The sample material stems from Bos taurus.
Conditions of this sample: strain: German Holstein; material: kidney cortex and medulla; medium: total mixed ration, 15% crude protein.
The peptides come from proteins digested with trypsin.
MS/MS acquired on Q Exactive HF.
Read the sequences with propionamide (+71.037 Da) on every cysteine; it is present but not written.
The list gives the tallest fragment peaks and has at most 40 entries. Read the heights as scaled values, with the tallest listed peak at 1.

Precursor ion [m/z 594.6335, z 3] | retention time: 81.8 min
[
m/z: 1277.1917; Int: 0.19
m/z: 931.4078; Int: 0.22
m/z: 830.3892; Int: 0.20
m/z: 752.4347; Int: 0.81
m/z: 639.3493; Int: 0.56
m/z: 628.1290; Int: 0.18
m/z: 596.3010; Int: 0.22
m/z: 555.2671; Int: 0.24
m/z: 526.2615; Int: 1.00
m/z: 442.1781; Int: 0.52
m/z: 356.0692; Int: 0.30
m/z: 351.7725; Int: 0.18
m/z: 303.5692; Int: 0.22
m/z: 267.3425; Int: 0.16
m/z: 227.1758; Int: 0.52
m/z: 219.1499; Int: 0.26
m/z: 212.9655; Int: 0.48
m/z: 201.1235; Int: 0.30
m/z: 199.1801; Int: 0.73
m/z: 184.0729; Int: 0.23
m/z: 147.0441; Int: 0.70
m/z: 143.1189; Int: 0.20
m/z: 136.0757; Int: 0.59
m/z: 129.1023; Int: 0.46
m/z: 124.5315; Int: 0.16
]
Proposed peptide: M[Oxidation]FFLFNDVLLYTSR
Posterior probability: 90%
Mass error: -4.0 ppm | Intensity explained: 54% | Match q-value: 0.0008 | Species: Bos taurus | Neutral mass: 1780.879 Da | Order not shown by the fragments: M1-F3, F5-D7, Y11-R14
Fragment ions: 526.26 y4, 639.35 y5, 752.43 y6, 442.18 b3, 555.27 b4, 931.41 b7, 199.18 int. LL-CO, 227.18 int. LL, 136.08 immonium Y